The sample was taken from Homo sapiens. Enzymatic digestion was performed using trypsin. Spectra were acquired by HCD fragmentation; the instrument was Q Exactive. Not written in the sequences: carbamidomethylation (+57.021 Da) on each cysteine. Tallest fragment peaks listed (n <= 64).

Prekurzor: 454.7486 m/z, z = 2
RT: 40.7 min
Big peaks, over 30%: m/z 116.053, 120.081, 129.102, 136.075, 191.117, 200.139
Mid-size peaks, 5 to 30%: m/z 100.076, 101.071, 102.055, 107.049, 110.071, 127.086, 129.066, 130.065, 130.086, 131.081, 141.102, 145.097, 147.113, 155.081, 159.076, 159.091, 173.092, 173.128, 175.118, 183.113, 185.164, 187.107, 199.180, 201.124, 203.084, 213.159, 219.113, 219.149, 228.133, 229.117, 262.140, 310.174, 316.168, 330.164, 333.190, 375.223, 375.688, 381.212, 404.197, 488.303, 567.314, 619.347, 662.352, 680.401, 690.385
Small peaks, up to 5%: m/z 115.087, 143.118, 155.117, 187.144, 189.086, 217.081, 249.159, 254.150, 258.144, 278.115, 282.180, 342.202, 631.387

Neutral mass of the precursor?
The expression (m/z − 1.00728) × 2 evaluates to 907.483 Da.

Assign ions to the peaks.
147.113 [y1 +K]; 262.140 [y2 +D]; 375.223 [y3 +I]; 488.303 [y4 +I]; 619.347 [y5 +M]; 310.174 [y5 2+]; 690.385 [y6 +A]; 219.113 [b2 +AF]; 129.102 [y1-H2O]; 130.086 [y1-NH3]; 191.117 [a2]; 316.168 [int(AMI)]; 342.202 [int(IID)]; 120.081 [Imm-F]

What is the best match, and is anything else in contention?
AFAMIIDK
Match confidence: almost certain
Lower-ranked matches: nothing close

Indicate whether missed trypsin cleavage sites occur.
No, none.

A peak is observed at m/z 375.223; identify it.
m/z 375.223 = y3; the last 3 residues (IDK), charge 1+.